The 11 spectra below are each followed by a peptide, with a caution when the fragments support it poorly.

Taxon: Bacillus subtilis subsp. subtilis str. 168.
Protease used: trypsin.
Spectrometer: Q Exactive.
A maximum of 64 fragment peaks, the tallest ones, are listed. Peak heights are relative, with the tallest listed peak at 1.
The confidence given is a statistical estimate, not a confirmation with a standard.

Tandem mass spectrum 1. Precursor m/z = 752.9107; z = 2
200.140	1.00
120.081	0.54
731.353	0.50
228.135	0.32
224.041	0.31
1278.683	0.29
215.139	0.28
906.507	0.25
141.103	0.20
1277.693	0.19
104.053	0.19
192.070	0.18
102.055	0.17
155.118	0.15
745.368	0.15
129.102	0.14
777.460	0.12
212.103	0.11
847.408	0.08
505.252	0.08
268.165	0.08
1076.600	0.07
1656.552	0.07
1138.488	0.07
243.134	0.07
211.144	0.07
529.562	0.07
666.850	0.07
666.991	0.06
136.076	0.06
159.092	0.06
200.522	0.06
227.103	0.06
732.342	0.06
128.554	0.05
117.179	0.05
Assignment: NISNGLEAIQYLR[+14.0157] (0.30); alternatively NISNGLE[+14.0157]AIQYLR (0.05)
The fragments leave the site open.
Observed mass: 1503.807 Da
Peak assignments, assuming the first: y6 777.460 | y7 906.507 | y9 1076.600 | y11 1277.693 | b2 228.135 | a2 200.140 | immonium E 102.055 | immonium Y 136.076

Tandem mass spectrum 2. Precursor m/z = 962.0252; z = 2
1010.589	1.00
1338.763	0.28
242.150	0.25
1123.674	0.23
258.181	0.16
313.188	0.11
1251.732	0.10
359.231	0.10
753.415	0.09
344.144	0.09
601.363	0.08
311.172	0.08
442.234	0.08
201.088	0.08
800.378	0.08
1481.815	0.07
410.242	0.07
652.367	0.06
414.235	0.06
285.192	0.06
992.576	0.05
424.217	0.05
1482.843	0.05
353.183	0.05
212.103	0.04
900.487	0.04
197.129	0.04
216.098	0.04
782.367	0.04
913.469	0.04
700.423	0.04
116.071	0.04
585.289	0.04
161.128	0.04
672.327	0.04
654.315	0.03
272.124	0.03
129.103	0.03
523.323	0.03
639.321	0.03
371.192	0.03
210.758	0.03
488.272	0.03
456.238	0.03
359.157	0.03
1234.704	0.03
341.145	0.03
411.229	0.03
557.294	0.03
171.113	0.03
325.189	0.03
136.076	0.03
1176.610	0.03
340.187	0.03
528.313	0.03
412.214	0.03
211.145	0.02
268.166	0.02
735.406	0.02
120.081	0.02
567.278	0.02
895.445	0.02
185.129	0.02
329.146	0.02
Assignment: unknown
Observed mass: 1922.036 Da

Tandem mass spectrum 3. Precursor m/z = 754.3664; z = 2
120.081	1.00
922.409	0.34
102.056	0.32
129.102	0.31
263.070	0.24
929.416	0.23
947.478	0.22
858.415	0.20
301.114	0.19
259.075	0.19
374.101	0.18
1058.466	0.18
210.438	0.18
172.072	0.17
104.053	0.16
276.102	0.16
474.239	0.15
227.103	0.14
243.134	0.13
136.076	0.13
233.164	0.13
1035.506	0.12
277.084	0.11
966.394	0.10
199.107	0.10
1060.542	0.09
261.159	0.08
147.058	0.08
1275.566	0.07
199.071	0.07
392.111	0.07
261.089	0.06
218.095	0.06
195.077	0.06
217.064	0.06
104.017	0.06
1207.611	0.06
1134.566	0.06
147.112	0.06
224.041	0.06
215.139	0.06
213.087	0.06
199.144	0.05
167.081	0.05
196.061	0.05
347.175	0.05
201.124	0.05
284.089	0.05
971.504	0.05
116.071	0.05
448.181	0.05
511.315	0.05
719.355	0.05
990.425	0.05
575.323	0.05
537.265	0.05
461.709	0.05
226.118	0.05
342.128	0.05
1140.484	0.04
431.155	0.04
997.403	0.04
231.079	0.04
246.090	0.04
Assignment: no confident match
Observed mass: 1506.718 Da

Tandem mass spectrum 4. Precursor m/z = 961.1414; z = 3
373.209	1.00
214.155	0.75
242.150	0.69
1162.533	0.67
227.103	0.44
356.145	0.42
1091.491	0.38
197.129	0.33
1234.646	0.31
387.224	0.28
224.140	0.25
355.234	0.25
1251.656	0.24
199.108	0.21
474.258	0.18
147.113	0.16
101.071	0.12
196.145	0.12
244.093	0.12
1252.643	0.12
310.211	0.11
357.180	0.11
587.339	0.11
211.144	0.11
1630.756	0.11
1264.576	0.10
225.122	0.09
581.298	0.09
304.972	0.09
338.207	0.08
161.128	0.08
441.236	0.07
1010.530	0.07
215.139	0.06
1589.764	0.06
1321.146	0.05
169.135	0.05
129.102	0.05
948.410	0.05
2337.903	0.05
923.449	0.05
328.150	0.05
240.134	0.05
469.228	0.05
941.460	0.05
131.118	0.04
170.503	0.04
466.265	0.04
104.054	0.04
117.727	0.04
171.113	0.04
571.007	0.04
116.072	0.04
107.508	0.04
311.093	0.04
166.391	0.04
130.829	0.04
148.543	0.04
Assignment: QLLQDLGREPTPEEIAE[+14.0157]DMDLTPEK (0.20); alternatively QLLQDLGREPTPEEIAED[+14.0157]MDLTPEK (0.10); alternatively QLLQDLGREPTPEEIAEDMD[+14.0157]LTPEK (0.10)
The fragments leave the site open.
Observed mass: 2880.402 Da
Peak assignments, assuming the first: y1 147.113 | y3 373.209 | y4 474.258 | y5 587.339 | y9 1091.491 | y10 1162.533 | y14 1630.756 | b2 242.150 | b3 355.234 | y1-18 129.102 | b2-18 224.140 | b2-17 225.122 | b3-17 338.207 | b4-17 466.265 | b5-17 581.298 | b11-17 1234.646 | b14-17 1589.764 | a1 101.071 | a2 214.155 | internal LG 171.113 | internal LT-18 197.129 | internal PT 199.108 | internal LT 215.139 | internal EP 227.103 | internal QD 244.093 | internal EPT 328.150 | internal PEE 356.145 | internal LTPE 441.236 | internal PEEI 469.228 | immonium M 104.054

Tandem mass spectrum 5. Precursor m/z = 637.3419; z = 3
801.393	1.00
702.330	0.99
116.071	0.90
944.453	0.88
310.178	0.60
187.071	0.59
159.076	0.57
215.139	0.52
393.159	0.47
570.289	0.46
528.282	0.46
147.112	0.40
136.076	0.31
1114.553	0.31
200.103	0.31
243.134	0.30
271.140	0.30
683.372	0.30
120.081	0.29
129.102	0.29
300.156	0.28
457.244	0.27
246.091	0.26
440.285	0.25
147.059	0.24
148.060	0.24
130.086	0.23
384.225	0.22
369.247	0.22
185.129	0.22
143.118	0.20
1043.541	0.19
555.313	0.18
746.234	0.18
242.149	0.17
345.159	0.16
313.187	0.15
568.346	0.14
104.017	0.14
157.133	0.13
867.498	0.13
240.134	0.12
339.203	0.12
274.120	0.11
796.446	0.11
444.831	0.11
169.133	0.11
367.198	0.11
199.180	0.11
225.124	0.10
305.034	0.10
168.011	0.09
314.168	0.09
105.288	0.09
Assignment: DAIQAALLAVE[+14.0157]VC[+71.0371]AFYK (0.40)
Observed mass: 1909.004 Da
Peak assignments: y1 147.112 | y2 310.178 | y3 457.244 | y4 528.282 | y5 702.330 | y6 801.393 | y7 944.453 | y9 1114.553 | b2 187.071 | b3 300.156 | b6 570.289 | b7 683.372 | b8 796.446 | b9 867.498 | y1-18 129.102 | y1-17 130.086 | a2 159.076 | internal AI-28 157.133 | internal AI 185.129 | internal QA 200.103 | internal VE[+14.0157]-28 215.139 | internal VE[+14.0157]-18 225.124 | internal IQ 242.149 | internal VE[+14.0157] 243.134 | internal C[+71.0371]A 246.091 | internal QAA 271.140 | internal VC[+71.0371] 274.120 | internal AIQ 313.187 | internal AVE[+14.0157] 314.168 | internal VC[+71.0371]A 345.159 | internal AALL 369.247 | internal AIQA 384.225 | internal C[+71.0371]AF 393.159 | immonium F 120.081 | immonium Y 136.076

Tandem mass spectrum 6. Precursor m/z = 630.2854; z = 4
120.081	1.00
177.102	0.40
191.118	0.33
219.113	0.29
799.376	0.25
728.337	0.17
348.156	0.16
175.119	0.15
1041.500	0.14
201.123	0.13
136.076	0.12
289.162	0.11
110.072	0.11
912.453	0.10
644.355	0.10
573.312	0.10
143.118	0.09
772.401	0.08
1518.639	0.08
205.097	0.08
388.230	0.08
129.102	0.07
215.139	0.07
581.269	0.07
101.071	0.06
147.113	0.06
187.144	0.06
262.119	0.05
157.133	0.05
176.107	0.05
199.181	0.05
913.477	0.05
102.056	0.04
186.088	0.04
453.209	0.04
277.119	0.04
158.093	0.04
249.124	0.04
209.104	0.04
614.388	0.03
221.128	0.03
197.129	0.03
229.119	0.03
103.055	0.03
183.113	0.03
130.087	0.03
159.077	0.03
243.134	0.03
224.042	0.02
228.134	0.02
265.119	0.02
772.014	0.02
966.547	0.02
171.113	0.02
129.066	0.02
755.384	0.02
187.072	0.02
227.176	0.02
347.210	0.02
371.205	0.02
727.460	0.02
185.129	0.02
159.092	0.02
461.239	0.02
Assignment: GFGILNHTFDSYQPMQAGQVGGR plus a calcium ion in place of two protons (+37.947 Da), site not determined (0.40)
Observed mass: 2517.112 Da
Peak assignments: y1 175.119 | y3 289.162 | y4 388.230 | y6 573.312 | y7 644.355 | y8 772.401 | y21^3+ 772.014 | b2 205.097 | b3 262.119 | b13 1518.639 | y1-17 158.093 | y4-17 371.205 | y8-17 755.384 | a2 177.102 | internal AG 129.066 | internal GI-28 143.118 | internal GI 171.113 | internal GQ 186.088 | internal IL-28 199.181 | internal TF-28 221.128 | internal IL 227.176 | internal LN 228.134 | internal TF 249.124 | immonium Q 101.071 | immonium H 110.072 | immonium F 120.081 | immonium Y 136.076

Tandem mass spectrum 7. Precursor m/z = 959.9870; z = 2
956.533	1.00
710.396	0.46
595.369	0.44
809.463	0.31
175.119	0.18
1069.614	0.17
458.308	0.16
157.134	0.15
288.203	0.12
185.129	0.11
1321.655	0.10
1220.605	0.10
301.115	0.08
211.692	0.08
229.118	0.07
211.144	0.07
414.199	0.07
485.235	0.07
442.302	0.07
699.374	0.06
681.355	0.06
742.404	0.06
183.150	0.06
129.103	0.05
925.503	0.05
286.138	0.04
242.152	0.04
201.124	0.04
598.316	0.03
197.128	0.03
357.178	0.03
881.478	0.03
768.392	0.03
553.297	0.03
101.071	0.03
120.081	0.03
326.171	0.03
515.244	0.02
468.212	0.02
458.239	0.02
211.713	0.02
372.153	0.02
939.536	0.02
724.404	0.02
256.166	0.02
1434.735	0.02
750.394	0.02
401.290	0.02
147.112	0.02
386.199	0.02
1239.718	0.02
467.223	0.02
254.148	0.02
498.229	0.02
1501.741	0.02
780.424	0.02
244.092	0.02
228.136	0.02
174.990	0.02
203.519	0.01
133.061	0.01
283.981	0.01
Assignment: AIGDQLTC[+47.9847]IFVDHGLLR (0.40)
Observed mass: 1917.959 Da
Peak assignments: y1 175.119 | y2 288.203 | y3 401.290 | y4 458.308 | y5 595.369 | y6 710.396 | y7 809.463 | y8 956.533 | y9 1069.614 | y10 1220.605 | y11 1321.655 | y12 1434.735 | b2 185.129 | b3 242.152 | b4 357.178 | b5 485.235 | b6 598.316 | b7 699.374 | b5-18 467.223 | b5-17 468.212 | b7-18 681.355 | a2 157.134 | internal DQ 244.092 | internal IGD 286.138 | internal GDQ 301.115 | internal IGDQ 414.199 | immonium Q 101.071 | immonium F 120.081

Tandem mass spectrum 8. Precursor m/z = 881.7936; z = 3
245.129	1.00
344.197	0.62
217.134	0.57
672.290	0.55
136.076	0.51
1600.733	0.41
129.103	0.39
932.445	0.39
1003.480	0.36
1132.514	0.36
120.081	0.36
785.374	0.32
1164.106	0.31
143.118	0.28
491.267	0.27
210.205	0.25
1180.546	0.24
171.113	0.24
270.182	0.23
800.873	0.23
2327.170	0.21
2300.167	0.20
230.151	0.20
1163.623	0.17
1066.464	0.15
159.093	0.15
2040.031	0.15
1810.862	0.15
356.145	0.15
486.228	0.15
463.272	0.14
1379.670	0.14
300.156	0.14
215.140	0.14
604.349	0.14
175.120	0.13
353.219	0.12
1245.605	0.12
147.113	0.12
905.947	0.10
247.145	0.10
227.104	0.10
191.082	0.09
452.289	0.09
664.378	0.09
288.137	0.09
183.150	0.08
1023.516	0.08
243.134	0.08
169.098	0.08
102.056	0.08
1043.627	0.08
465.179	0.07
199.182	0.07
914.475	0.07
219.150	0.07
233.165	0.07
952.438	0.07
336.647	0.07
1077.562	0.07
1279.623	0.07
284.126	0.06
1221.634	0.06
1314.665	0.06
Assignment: PFVFITKPIPEEIEAFIGEHC[+71.0371]R (0.90)
Protein match: Probable 2-ketogluconate reductase (yvcT, O32264)
Residues: 4-25
Taxon: Bacillus subtilis
Observed mass: 2642.359 Da
Peak assignments: y1 175.120 | y3 486.228 | y5 672.290 | y5^2+ 336.647 | y6 785.374 | y7 932.445 | y8 1003.480 | y9 1132.514 | y10 1245.605 | y13 1600.733 | y13^2+ 800.873 | y15 1810.862 | y15^2+ 905.947 | y17 2040.031 | y19 2300.167 | b2 245.129 | b3 344.197 | b4 491.267 | b5 604.349 | b9 1043.627 | a2 217.134 | a4 463.272 | internal IG-28 143.118 | internal IG 171.113 | internal IT 215.140 | internal FV-28 219.150 | internal PE 227.104 | internal TK 230.151 | internal EI 243.134 | internal FV 247.145 | internal IGE 300.156 | internal PEE 356.145 | immonium E 102.056 | immonium F 120.081

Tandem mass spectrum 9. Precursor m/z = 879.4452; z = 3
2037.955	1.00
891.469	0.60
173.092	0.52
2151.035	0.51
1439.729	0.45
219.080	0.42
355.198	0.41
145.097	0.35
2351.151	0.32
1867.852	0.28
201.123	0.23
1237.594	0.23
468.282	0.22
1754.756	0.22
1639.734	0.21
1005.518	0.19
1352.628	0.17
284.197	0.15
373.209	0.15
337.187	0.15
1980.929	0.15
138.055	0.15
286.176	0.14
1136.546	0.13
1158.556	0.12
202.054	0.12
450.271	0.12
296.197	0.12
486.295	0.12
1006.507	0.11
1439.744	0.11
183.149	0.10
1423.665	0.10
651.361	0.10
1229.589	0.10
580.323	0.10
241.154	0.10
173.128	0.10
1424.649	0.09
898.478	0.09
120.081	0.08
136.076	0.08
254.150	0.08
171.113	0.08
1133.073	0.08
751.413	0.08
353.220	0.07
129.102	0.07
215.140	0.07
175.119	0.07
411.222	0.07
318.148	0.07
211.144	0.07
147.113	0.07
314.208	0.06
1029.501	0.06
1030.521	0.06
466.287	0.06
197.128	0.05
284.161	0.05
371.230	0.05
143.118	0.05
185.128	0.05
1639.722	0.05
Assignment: TAISLLGLLDSEADTMNPE[+14.0157]ANYRK (0.85)
Precursor mass error: -1.0 ppm
Matched intensity: 69%
Protein match: Citrate synthase 2 (citZ, P39120)
Residues: 96-119
Taxon: Bacillus subtilis
Observed mass: 2635.314 Da
Peak assignments: y1 147.113 | y4 580.323 | y5 651.361 | y7 891.469 | y8 1005.518 | y9 1136.546 | y10 1237.594 | y11 1352.628 | y12 1423.665 | y14 1639.734 | y15 1754.756 | y16 1867.852 | y17 1980.929 | y18 2037.955 | y19 2151.035 | y21 2351.151 | b2 173.092 | b3 286.176 | b4 373.209 | b5 486.295 | y1-18 129.102 | b4-18 355.198 | b5-18 468.282 | a2 145.097 | internal LG-28 143.118 | internal LG 171.113 | internal IS-28 173.128 | internal AI 185.128 | internal IS 201.123 | internal LLG 284.197 | internal ISL-18 296.197 | internal ISL 314.208 | internal SLLG 371.230 | immonium Y 136.076

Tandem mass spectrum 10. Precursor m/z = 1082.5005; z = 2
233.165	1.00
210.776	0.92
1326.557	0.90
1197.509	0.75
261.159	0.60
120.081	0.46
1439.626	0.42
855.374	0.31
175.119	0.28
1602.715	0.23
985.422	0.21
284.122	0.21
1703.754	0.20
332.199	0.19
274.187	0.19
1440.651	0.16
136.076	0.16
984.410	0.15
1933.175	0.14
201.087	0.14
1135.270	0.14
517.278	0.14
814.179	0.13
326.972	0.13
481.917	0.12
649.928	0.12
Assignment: FIAETYLENVEC[+71.0371]YN[+0.9840]EVR (0.70)
Observed mass: 2162.986 Da
Peak assignments: y1 175.119 | y2 274.187 | y6 855.374 | y7 984.410 | y9 1197.509 | y10 1326.557 | y11 1439.626 | y12 1602.715 | y13 1703.754 | b2 261.159 | b3 332.199 | a2 233.165 | internal AE 201.087 | immonium F 120.081 | immonium Y 136.076

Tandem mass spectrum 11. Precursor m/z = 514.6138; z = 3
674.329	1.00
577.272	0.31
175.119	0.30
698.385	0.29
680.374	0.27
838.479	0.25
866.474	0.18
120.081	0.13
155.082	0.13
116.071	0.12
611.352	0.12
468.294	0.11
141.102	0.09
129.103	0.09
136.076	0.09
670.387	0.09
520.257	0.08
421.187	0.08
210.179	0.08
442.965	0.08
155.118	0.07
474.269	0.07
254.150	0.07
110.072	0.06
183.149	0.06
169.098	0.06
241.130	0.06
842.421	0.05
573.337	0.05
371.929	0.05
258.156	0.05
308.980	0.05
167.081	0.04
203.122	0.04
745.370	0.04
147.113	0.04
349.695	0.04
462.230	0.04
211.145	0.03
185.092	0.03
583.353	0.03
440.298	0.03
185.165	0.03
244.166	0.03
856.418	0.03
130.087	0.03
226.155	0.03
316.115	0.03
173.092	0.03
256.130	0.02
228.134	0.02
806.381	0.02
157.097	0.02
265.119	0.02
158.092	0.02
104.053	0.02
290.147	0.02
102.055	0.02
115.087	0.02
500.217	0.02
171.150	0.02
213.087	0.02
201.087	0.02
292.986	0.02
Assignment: TK[+14.0157]GEPGTGNIVEAVR (0.25); alternatively TKGE[+14.0157]PGTGNIVEAVR (0.15)
The fragments leave the site open.
Observed mass: 1540.820 Da
Peak assignments, assuming the first: y1 175.119 | y4 474.269 | y5 573.337 | b2 244.166 | b9 856.418 | y1-17 158.092 | b2-18 226.155 | immonium E 102.055